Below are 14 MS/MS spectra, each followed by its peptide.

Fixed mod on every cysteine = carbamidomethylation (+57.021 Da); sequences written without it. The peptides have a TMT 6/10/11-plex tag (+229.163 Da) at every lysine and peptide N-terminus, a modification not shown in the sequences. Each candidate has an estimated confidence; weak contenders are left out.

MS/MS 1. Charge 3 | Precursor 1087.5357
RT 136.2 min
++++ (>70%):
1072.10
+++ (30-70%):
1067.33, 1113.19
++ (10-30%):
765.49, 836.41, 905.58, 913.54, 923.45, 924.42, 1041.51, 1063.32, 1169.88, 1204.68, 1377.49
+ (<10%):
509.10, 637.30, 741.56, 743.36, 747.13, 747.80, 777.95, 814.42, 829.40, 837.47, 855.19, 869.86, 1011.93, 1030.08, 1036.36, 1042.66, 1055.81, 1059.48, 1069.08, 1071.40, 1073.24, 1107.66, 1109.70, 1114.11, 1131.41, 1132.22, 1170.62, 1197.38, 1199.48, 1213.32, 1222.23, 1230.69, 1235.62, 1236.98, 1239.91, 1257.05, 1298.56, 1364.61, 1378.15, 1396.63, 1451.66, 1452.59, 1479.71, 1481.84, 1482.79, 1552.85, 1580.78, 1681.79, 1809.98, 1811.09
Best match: QQGAEAVQAQQLAEGASEQALSAQEGFER, 0.99
Theoretical neutral mass: 3259.5908 Da
Precursor mass error: -1.7 ppm
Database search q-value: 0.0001
Peak annotations: 637.30: y5 | 741.56: b12++ | 743.36: b5 | 765.49: y6 | 814.42: b6 | 836.41: y7 | 837.47: y7 13C | 905.58: b16++ | 913.54: b7 | 923.45: y8 | 924.42: y8 13C | 1041.51: b8 | 1042.66: b8 13C | 1107.66: y10 | 1113.19: b20++ | 1169.88: b21++ | 1213.32: b22++ | 1235.62: y11 | 1364.61: y12 | 1377.49: b25++ | 1451.66: y13 | 1452.59: y13 13C | 1481.84: b12 | 1482.79: b12 13C | 1552.85: b13 | 1681.79: b14 | 1809.98: b16 | 1811.09: b16 13C

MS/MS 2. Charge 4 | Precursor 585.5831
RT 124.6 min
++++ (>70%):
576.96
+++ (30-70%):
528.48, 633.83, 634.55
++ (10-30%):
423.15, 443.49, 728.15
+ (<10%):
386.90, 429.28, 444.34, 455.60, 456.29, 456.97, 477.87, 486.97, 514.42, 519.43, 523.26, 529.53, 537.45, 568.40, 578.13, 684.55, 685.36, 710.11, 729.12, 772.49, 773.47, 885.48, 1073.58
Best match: LPQFGISTPGSDLHVNAK, 0.90
Theoretical neutral mass: 2338.3051 Da
Precursor mass error: -0.8 ppm
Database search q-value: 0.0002
Peak annotations: 386.90: b5++ | 423.15: y10+++ | 443.49: b6++ | 486.97: b7++ | 576.96: b9-H2O++ | 633.83: y10++ | 684.55: y11++ | 728.15: y12++ | 772.49: b5 | 773.47: b5 13C

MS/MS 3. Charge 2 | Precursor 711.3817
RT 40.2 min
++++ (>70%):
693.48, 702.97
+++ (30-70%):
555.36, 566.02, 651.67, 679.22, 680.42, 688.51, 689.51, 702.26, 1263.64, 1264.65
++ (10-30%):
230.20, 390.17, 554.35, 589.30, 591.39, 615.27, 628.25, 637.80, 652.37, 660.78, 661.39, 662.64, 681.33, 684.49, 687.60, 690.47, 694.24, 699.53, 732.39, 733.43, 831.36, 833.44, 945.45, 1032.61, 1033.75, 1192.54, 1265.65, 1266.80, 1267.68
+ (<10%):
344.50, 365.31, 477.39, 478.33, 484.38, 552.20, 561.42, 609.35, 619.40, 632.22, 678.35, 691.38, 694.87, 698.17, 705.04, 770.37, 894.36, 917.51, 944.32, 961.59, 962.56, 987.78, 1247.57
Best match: CAQNQNKT, 0.99
Theoretical neutral mass: 1420.7498 Da
Precursor mass error: -0.7 ppm
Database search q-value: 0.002
Peak annotations: 390.17: b1 | 477.39: y2 | 561.42: a3 | 589.30: b3 | 591.39: y3 | 702.26: precursor-H2O++ | 831.36: b5 | 833.44: y5 | 917.51: a6 | 944.32: y6-NH3 | 945.45: b6 | 961.59: y6 | 962.56: y6 13C | 1032.61: y7 | 1033.75: y7 13C

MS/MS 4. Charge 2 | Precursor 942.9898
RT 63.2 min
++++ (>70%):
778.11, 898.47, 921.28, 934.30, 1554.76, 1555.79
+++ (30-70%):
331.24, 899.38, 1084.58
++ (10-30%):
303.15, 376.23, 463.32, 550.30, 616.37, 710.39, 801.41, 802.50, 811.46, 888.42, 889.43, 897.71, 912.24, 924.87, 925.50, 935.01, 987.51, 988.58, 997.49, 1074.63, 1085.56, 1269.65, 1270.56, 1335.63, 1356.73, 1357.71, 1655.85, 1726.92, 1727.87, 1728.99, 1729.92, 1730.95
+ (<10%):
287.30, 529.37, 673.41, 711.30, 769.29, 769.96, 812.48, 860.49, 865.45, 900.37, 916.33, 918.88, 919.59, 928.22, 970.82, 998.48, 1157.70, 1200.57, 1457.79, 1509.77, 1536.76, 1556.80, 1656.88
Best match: TPTSGQSVSTCSSK, 0.99
Theoretical neutral mass: 1883.9664 Da
Precursor mass error: -0.7 ppm
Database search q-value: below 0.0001
Peak annotations: 303.15: a1 | 331.24: b1 | 376.23: y1 | 463.32: y2 | 529.37: b3 | 550.30: y3 | 616.37: b4 | 673.41: b5 | 710.39: y4 | 711.30: y4 13C | 778.11: y13++ | 801.41: b6 | 802.50: b6 13C | 811.46: y5 | 812.48: y5 13C | 860.49: a7 | 888.42: b7 | 889.43: b7 13C | 898.47: y6 | 899.38: y6 13C | 934.30: precursor-H2O++ | 987.51: b8 | 988.58: b8 13C | 997.49: y7 | 998.48: y7 13C | 1074.63: b9 | 1084.58: y8 | 1085.56: y8 13C | 1157.70: b10-H2O | 1269.65: y10 | 1270.56: y10 13C | 1335.63: b11 | 1356.73: y11 | 1457.79: y12 | 1509.77: b13 | 1536.76: y13-H2O | 1554.76: y13 | 1555.79: y13 13C

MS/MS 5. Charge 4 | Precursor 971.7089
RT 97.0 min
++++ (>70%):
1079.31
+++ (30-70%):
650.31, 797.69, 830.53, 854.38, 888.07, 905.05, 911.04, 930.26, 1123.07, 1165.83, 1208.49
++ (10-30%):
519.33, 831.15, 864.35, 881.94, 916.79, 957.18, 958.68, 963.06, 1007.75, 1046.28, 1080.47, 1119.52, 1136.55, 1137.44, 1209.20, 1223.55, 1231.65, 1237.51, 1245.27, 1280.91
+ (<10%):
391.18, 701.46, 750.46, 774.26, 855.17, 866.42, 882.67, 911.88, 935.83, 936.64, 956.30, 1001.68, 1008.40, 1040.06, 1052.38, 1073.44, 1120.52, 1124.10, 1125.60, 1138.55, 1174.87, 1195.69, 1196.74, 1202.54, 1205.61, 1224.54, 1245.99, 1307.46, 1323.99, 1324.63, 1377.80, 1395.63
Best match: FQQHSANPPHEFQPVESEAVATSGNTDVMQESR, 0.90
Theoretical neutral mass: 3882.8070 Da
Precursor mass error: -0.1 ppm
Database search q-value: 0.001
Peak annotations: 391.18: y3 | 519.33: y4 | 650.31: y5 | 797.69: b19+++ | 830.53: b20+++ | 854.38: b21+++ | 864.35: y7 | 888.07: b22+++ | 1007.75: b26+++ | 1052.38: b16++ | 1079.31: y9 | 1080.47: y9 13C | 1119.52: y10-NH3 | 1120.52: y10-NH3 13C | 1136.55: y10 | 1137.44: y10 13C | 1195.69: b19++ | 1205.61: y11-H2O | 1208.49: b31+++ | 1223.55: y11 | 1224.54: y11 13C | 1237.51: b32+++ | 1245.27: b20++ | 1280.91: b21++ | 1395.63: y13

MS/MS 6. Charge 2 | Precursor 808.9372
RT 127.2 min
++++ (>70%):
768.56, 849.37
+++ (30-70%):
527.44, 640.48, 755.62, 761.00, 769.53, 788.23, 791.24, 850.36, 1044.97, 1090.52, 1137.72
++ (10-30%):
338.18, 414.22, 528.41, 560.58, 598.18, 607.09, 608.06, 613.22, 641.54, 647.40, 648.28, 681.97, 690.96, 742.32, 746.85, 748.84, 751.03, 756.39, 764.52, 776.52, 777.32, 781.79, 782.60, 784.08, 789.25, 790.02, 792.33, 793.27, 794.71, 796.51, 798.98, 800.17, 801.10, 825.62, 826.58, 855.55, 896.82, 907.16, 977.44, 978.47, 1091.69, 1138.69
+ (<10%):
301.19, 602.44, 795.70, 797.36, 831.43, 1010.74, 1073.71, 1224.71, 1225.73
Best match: ALLLQGPSQSSSEA, 0.99
Theoretical neutral mass: 1615.8620 Da
Precursor mass error: -1.3 ppm
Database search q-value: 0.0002
Peak annotations: 301.19: b1 | 414.22: b2 | 527.44: b3 | 528.41: b3 13C | 640.48: b4 | 641.54: b4 13C | 768.56: b5 | 769.53: b5 13C | 792.33: y8 | 793.27: y8 13C | 800.17: precursor-H2O++ | 825.62: b6 | 826.58: b6 13C | 831.43: y9-H2O | 849.37: y9 | 850.36: y9 13C | 977.44: y10 | 1090.52: y11 | 1091.69: y11 13C | 1137.72: b9 | 1138.69: b9 13C | 1224.71: b10 | 1225.73: b10 13C

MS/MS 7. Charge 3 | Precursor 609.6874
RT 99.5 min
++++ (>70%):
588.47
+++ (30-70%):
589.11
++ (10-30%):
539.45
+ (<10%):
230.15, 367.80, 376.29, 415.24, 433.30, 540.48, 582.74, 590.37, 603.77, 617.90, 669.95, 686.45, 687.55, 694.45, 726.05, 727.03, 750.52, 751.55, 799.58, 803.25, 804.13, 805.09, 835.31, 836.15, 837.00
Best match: FKMPDM[Oxidation]NIK, 0.90
Theoretical neutral mass: 1826.0403 Da
Precursor mass error: +0.0 ppm
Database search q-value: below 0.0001
Peak annotations: 539.45: b5++ | 669.95: b7++ | 750.52: y4 | 751.55: y4 13C

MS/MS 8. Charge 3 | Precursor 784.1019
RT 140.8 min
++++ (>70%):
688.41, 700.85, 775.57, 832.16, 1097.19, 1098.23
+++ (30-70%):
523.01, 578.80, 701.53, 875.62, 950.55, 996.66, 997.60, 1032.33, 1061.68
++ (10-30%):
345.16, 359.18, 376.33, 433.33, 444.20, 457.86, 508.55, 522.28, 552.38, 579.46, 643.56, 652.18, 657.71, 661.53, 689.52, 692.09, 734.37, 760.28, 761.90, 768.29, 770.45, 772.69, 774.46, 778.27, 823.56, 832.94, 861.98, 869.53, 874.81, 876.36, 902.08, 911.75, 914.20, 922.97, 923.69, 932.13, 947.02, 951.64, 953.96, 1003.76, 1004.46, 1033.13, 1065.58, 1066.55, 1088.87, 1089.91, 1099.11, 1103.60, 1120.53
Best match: DVIKEIEDFDSLEALR, 0.99
Theoretical neutral mass: 2349.2833 Da
Precursor mass error: +0.2 ppm
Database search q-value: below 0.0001
Peak annotations: 345.16: b1 | 359.18: y3 | 444.20: b2 | 457.86: b4++ | 578.80: b6++ | 643.56: b7++ | 688.41: y6 | 689.52: y6 13C | 692.09: b8-H2O++ | 700.85: b8++ | 774.46: b9++ | 778.27: precursor-H2O+++ | 832.16: b10++ | 875.62: b11++ | 932.13: b12++ | 950.55: y8 | 951.64: y8 13C | 953.96: y14++ | 996.66: b13++ | 1003.76: y15++ | 1032.33: b14++ | 1065.58: y9 | 1088.87: b15++

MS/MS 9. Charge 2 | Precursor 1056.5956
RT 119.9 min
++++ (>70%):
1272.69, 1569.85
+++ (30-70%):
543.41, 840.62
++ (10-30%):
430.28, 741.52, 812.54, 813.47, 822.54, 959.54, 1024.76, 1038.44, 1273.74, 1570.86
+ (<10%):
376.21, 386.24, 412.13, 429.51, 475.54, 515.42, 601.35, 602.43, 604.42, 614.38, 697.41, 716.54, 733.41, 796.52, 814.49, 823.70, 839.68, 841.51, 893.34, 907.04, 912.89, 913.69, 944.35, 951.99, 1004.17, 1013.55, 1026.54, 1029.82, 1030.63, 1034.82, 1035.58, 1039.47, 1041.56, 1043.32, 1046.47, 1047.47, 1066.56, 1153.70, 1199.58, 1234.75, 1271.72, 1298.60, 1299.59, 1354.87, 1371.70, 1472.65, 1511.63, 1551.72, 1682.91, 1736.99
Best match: TVLPTVPESPEEEVK, 0.99
Theoretical neutral mass: 2111.1767 Da
Precursor mass error: -0.0 ppm
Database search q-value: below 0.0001
Peak annotations: 376.21: y1 | 430.28: b2 | 515.42: a3 | 543.41: b3 | 604.42: y3 | 733.41: y4 | 741.52: b5 | 812.54: a6 | 822.54: b6-H2O | 823.70: b6-H2O 13C | 840.62: b6 | 841.51: b6 13C | 959.54: y6 | 1046.47: y7 | 1066.56: b8 | 1153.70: b9 | 1272.69: y9 | 1273.74: y9 13C | 1371.70: y10 | 1472.65: y11 | 1569.85: y12 | 1570.86: y12 13C | 1682.91: y13 | 1736.99: b14

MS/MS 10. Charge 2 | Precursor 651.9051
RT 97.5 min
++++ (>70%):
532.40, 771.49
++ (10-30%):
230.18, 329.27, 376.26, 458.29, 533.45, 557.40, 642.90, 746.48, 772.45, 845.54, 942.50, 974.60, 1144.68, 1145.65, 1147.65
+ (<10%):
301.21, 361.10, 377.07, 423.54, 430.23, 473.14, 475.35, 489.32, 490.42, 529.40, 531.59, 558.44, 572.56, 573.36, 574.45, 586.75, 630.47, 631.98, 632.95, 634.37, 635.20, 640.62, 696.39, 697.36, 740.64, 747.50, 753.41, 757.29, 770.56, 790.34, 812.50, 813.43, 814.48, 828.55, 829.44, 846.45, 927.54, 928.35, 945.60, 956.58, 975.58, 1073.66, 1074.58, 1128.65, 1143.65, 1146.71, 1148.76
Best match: VEVVDGVK, 0.98
Theoretical neutral mass: 1301.7960 Da
Precursor mass error: -0.3 ppm
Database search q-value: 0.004
Peak annotations: 301.21: a1 | 329.27: b1 | 376.26: y1 | 377.07: y1 13C | 430.23: a2 | 458.29: b2 | 475.35: y2 | 529.40: a3 | 532.40: y3 | 533.45: y3 13C | 557.40: b3 | 558.44: b3 13C | 630.47: y4-NH3 | 642.90: precursor-H2O++ | 746.48: y5 | 747.50: y5 13C | 753.41: b5-H2O | 771.49: b5 | 772.45: b5 13C | 845.54: y6 | 846.45: y6 13C | 927.54: b7 | 928.35: b7 13C | 956.58: y7-H2O | 974.60: y7 | 975.58: y7 13C

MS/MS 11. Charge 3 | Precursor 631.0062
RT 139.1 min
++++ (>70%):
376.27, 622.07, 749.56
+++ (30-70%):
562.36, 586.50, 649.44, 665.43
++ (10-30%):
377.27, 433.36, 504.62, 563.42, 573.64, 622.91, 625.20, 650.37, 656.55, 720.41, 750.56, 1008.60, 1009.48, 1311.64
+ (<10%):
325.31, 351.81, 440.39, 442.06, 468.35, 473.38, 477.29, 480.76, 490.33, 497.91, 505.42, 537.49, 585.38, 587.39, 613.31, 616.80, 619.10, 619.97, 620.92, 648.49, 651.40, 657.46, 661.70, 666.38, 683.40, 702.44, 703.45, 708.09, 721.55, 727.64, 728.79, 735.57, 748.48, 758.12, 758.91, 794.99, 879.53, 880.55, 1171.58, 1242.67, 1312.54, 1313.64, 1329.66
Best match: IFPYEEYASWK, 0.99
Theoretical neutral mass: 1889.9969 Da
Precursor mass error: -0.1 ppm
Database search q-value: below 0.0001
Peak annotations: 325.31: y3++ | 376.27: y1 | 377.27: y1 13C | 433.36: y5-H2O++ | 440.39: b5++ | 490.33: b2 | 504.62: b6++ | 562.36: y2 | 563.42: y2 13C | 586.50: b7++ | 622.07: b8++ | 625.20: precursor-H2O+++ | 649.44: y3 | 650.37: y3 13C | 656.55: b9-H2O++ | 665.43: b9++ | 702.44: y4-H2O | 720.41: y4 | 721.55: y4 13C | 749.56: b10-H2O++ | 879.53: b5 | 880.55: b5 13C | 1008.60: b6 | 1009.48: b6 13C | 1171.58: b7 | 1242.67: b8 | 1311.64: b9-H2O | 1312.54: b9-H2O 13C | 1329.66: b9

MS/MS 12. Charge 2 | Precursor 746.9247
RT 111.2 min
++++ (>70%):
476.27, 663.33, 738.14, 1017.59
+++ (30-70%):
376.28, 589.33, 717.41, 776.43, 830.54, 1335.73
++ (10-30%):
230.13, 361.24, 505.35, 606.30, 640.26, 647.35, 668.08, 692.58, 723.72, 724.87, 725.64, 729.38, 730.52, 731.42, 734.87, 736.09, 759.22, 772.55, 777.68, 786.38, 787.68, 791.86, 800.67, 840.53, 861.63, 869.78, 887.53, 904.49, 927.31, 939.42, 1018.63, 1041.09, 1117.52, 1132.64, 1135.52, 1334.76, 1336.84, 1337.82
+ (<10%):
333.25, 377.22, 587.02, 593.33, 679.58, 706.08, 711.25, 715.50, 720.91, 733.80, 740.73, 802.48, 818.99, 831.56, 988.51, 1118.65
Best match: MDLQIGTEK, 0.99
Theoretical neutral mass: 1491.8373 Da
Precursor mass error: -1.6 ppm
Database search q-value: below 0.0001
Peak annotations: 333.25: a1 | 361.24: b1 | 376.28: y1 | 377.22: y1 13C | 476.27: b2 | 505.35: y2 | 589.33: b3 | 606.30: y3 | 663.33: y4 | 717.41: b4 | 738.14: precursor-H2O++ | 776.43: y5 | 802.48: a5 | 830.54: b5 | 831.56: b5 13C | 887.53: b6 | 904.49: y6 | 988.51: b7 | 1017.59: y7 | 1018.63: y7 13C | 1117.52: b8 | 1118.65: b8 13C | 1132.64: y8

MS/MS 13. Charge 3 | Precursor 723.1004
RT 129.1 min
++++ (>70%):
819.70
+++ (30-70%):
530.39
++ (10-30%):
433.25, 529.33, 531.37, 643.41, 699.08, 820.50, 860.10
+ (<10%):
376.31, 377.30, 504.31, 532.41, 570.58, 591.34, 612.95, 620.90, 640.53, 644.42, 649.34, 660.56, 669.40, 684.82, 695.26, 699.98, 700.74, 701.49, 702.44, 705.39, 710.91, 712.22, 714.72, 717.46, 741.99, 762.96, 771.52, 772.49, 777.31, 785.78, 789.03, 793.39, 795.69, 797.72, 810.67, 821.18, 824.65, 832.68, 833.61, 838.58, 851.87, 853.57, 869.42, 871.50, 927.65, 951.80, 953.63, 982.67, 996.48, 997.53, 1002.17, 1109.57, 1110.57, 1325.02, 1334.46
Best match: SLVPQVSQATGVQLPGK, 0.99
Theoretical neutral mass: 2166.2778 Da
Precursor mass error: +0.7 ppm
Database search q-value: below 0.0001
Peak annotations: 376.31: y1 | 433.25: y2 | 529.33: b3 | 530.39: y3 | 531.37: y3 13C | 620.90: b10++ | 643.41: y4 | 644.42: y4 13C | 699.08: b12++ | 771.52: y5 | 772.49: y5 13C | 819.70: b14++ | 869.42: y15++ | 927.65: y7

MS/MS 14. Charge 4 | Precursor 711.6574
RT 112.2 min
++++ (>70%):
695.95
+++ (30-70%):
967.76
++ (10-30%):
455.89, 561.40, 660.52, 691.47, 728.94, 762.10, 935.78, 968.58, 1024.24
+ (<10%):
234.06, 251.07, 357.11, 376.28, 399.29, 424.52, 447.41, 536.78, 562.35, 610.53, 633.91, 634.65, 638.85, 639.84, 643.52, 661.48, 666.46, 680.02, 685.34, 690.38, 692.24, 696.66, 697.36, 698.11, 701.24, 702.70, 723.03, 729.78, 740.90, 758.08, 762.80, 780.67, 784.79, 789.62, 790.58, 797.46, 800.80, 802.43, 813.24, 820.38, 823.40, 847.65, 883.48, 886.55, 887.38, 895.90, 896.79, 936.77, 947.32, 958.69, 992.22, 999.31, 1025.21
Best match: M[Oxidation]KLPQFGISTPGSDLHVNAK, 0.99
Theoretical neutral mass: 2842.5984 Da
Precursor mass error: +0.7 ppm
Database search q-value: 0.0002
Peak annotations: 376.28: y1 | 447.41: y2 | 455.89: y6++ | 561.40: y3 | 562.35: y3 13C | 660.52: y4 | 661.48: y4 13C | 728.94: b16+++ | 762.10: b17+++ | 789.62: b10++ | 797.46: y5 | 847.65: b3 | 886.55: y15++ | 967.76: b14++ | 1024.24: b15++

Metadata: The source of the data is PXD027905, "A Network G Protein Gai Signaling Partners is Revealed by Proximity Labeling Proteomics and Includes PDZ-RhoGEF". The sample was obtained from Homo sapiens. Cleavage enzyme: trypsin. Setup: Orbitrap Fusion, CID. Fragment tolerance: 0.5 m/z.